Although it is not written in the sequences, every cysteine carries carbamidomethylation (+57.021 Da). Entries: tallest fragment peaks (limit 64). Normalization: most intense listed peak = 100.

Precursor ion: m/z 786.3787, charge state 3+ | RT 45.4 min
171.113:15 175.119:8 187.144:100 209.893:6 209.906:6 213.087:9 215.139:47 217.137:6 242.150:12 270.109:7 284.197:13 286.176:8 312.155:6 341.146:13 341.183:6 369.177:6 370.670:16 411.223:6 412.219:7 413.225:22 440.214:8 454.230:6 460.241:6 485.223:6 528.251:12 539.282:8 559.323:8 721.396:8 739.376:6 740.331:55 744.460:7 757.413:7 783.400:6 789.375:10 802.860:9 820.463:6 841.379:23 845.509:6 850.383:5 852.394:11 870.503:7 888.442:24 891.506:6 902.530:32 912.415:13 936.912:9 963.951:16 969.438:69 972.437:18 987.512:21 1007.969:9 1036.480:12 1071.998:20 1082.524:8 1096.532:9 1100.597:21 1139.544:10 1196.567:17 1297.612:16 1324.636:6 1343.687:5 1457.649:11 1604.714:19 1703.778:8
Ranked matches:
* TLAGPDVVFCTGGIGATPDDHTR | confident
Modifications: only the fixed ones
Molecular formula: C100H157N29O35S
Error: +1.1 ppm
Share of listed intensity explained: 66%
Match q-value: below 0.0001
From protein: Competence/damage-inducible protein A (H16_A2337, Q0K988)
Labelled peaks:
171.113 → int. GI
175.119 → y1
187.144 → a2
213.087 → int. PD
215.139 → b2
242.150 → int. LAG
270.109 → int. GPD
286.176 → b3
312.155 → int. PDV
341.146 → int. AGPD
369.177 → int. GPDV
370.670 → y6^2+
411.223 → int. PDVV
413.225 → y3
485.223 → y9^2+
528.251 → y4
740.331 → y6
802.860 → y15^2+
841.379 → y7
852.394 → y16^2+
912.415 → y8
969.438 → y9
1007.969 → y19^2+
1036.480 → y20^2+
1071.998 → y21^2+
1082.524 → y10
1139.544 → y11
1196.567 → y12
1297.612 → y13
1457.649 → y14
1604.714 → y15
1703.778 → y16
Likely also present: GKDETLLIQGGSSGIGTTAIQIAK (3+, m/z 786.77): y7 744.460, b7 757.413, y8 845.509, y9 902.530, b14 1343.687

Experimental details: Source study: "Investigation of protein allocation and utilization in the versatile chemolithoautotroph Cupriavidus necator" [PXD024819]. The sample is from Cupriavidus necator H16. Experimental condition: strain: H16 (DSM 428); genome: GCA_000009285.2; material: whole cells; setting: chemostat steady state; medium: minimal medium, ammonium limitation (fructose carbon source); dilution rate: 0.20 per hour. The proteins underwent trypsin digestion. Run on Q Exactive HF, fragmented with HCD.